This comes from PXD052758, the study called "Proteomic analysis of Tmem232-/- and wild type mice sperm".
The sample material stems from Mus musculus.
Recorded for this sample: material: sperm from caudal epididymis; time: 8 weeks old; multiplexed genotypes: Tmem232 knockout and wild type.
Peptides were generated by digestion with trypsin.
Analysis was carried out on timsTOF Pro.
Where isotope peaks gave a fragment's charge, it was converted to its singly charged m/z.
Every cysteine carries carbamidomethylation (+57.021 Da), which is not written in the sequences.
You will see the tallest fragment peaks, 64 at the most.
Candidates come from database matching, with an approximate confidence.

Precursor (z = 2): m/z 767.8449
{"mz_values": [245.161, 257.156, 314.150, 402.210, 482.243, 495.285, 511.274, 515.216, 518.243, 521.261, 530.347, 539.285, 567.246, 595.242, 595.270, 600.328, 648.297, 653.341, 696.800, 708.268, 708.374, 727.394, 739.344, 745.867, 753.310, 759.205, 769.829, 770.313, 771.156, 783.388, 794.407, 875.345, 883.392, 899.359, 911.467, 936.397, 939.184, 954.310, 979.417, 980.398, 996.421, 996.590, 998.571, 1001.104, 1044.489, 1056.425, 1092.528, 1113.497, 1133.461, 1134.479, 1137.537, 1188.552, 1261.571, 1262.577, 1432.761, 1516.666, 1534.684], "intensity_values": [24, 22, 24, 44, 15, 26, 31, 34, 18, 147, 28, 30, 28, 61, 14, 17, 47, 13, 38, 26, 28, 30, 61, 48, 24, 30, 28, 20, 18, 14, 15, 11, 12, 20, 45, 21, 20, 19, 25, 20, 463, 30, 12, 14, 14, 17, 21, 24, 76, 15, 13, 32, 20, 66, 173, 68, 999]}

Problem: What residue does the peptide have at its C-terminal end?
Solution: The residue is arginine (R).

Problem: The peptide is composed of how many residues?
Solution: Length: 12 residues.

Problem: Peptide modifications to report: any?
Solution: Nope.

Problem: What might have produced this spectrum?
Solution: ICKHPESNFCSR
Confidence: 99%

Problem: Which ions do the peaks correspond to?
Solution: {"b3": 402.210, "a4": 511.274, "b4-H2O": 521.261, "b4": 539.285, "y9^2": 567.246, "y6-NH3": 753.310, "y6": 770.313, "y7": 899.359, "y8": 996.421, "b9": 1113.497, "y9": 1133.461, "y10": 1261.571, "p": 1534.684}

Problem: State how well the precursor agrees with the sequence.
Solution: Error -4.2 ppm vs. calculated m/z 767.8481.